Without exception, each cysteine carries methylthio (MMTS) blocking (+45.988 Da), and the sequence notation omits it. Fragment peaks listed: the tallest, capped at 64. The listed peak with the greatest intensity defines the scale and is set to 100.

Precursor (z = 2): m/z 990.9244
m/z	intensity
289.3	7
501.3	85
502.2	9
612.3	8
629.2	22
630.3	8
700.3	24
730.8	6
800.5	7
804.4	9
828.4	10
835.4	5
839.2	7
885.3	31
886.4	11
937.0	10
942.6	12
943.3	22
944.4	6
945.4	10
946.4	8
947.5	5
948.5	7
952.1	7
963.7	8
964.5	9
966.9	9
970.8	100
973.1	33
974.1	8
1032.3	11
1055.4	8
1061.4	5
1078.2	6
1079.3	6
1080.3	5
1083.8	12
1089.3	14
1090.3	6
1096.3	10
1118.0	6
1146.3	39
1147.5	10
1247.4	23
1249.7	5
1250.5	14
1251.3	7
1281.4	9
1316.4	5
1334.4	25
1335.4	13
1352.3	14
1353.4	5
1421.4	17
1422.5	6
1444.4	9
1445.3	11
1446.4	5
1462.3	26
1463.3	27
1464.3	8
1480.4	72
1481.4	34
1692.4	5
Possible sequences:
* NSGDWSSTGGFGQAQPDNR (prob. 0.99)
Modifications: none | Elemental formula: C81H117N27O32 | Monoisotopic mass: 1979.8358 Da | Mass error: -0.8 ppm | Matched intensity: 60% | Cleavages seen: 12 of 18 | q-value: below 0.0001 | Species: Bemisia tabaci
Interpreted peaks:
m/z 501.3: y4
m/z 502.2: y4 13C
m/z 629.2: y5
m/z 630.3: y5 13C
m/z 700.3: y6
m/z 804.4: y15 2+
m/z 828.4: y7
m/z 835.4: b8
m/z 885.3: y8
m/z 886.4: y8 13C
m/z 1032.3: y9
m/z 1078.2: b11-H2O
m/z 1079.3: b11-NH3
m/z 1080.3: b11-NH3 13C
m/z 1089.3: y10
m/z 1090.3: y10 13C
m/z 1096.3: b11
m/z 1146.3: y11
m/z 1247.4: y12
m/z 1281.4: b13
m/z 1316.4: y13-H2O
m/z 1334.4: y13 or b14-H2O
m/z 1352.3: b14
m/z 1353.4: b14 13C
m/z 1421.4: y14
m/z 1422.5: y14 13C
m/z 1462.3: b15-H2O
m/z 1463.3: b15-NH3
m/z 1464.3: b15-NH3 13C
m/z 1480.4: b15
m/z 1481.4: b15 13C
m/z 1692.4: b17

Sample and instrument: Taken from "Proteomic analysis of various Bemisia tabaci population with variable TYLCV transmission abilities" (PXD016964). Organism: Bemisia tabaci. Conditions of this sample: material: whole adult insects; medium: cotton seedlings. The digestion used trypsin. Acquisition was done on LTQ Orbitrap Velos. Fragments were measured at unit resolution, so match them within 0.5 m/z.